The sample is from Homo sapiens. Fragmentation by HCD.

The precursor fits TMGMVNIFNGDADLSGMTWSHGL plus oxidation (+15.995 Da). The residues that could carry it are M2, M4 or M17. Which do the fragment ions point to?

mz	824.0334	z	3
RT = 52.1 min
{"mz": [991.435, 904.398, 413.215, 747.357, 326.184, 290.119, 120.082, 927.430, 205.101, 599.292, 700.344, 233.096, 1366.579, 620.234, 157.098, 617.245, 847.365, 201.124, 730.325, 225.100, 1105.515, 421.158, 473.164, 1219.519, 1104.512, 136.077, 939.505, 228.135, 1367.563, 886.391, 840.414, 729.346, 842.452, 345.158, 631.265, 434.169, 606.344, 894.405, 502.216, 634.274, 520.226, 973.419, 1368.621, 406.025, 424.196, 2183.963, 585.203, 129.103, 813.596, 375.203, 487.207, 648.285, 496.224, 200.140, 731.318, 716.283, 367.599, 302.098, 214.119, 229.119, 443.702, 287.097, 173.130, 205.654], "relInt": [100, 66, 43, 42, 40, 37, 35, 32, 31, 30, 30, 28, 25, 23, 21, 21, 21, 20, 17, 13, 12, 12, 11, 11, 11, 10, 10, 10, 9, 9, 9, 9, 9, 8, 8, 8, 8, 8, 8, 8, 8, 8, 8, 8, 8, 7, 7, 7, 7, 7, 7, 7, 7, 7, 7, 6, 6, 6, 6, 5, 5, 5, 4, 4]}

The modification is on M17: TMGMVNIFNGDADLSGM[Oxidation]TWSHGL. When tested against b(7)+ at 747.357, y(8)+ at 904.398 and y(9)+ at 991.435, the placement at M17 holds and the placement at M4 does not. Localization to M17 is in line with b(7)+ at 747.357, y(8)+ at 904.398 and y(9)+ at 991.435; localization to M2 is not.

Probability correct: 99%
Ion assignments:
y(3)+: 326.184
y(4)+: 413.215
y(5)+: 599.292
y(6)+: 700.344
y(7)+: 847.365
y(7)++: 424.196
y(8)+: 904.398
y(9)+: 991.435
y(9)++: 496.224
y(10)+: 1104.512
y(11)+: 1219.519
b(2)+: 233.096
b(3)+: 290.119
b(4)+: 421.158
b(5)+: 520.226
b(6)+: 634.274
b(7)+: 747.357
b(8)+: 894.405
b(13)+: 1366.579
y(8)-H2O+: 886.391
y(8)-H2O++: 443.702
y(9)-CH4SO+: 927.430
y(9)-H2O+: 973.419
y(9)-H2O++: 487.207
b(5)-H2O+: 502.216
b(6)-NH3+: 617.245
b(7)-H2O+: 729.346
b(7)-NH3+: 730.325
a(2)+: 205.101
LS-CO internal: 173.130
NI-CO internal: 200.140
LS internal: 201.124
VN internal: 214.119
SH internal: 225.100
NI internal: 228.135
DL internal: 229.119
NGD internal: 287.097
DAD internal: 302.098
MVN internal: 345.158
NIF internal: 375.203
FNGD internal: 434.169
immonium F: 120.082
y(10)+ isotope: 1105.515